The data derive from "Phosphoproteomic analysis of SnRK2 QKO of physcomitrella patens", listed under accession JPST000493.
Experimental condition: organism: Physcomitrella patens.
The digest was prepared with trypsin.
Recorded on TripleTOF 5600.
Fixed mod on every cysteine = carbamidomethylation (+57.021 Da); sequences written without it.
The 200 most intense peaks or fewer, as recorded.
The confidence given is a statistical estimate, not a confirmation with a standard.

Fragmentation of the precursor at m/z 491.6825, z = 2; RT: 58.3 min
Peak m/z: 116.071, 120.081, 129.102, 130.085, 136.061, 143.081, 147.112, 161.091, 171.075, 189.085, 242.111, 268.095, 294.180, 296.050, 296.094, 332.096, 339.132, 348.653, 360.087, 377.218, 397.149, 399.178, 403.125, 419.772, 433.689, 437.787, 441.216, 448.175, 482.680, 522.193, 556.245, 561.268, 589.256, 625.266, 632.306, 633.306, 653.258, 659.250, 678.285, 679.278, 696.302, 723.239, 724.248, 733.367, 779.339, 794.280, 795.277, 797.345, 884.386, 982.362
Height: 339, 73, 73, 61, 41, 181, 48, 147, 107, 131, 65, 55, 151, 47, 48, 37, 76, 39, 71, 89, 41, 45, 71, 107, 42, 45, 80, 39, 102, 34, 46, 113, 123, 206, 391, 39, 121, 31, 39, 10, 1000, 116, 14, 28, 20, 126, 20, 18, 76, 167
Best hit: STAS[+79.9663]DM[+15.9949]FK 99%
Chemical formula: C37H60N9O18PS; Intensity explained: 56%; Bonds covered: 6 of 7; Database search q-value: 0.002; Precursor neutral mass: 981.350 Da; Order not shown by the fragments: S1-T2
Labelled peaks:
- 120.081: imm(F)
- 129.102: y1-H2O
- 130.085: y1-NH3
- 147.112: y1
- 161.091: a2
- 171.075: b2-H2O
- 189.085: b2
- 242.111: b3-H2O
- 294.180: y2
- 348.653: y6-H3PO4 2+
- 377.218: y3-CH4SO
- 399.178: y7-H3PO4 2+
- 441.216: y3
- 482.680: parent-H2O 2+
- 556.245: y4
- 625.266: y5-H3PO4
- 696.302: y6-H3PO4
- 723.239: y5
- 724.248: y5 isotope
- 794.280: y6
- 795.277: y6 isotope
- 797.345: y7-H3PO4
- 982.362: parent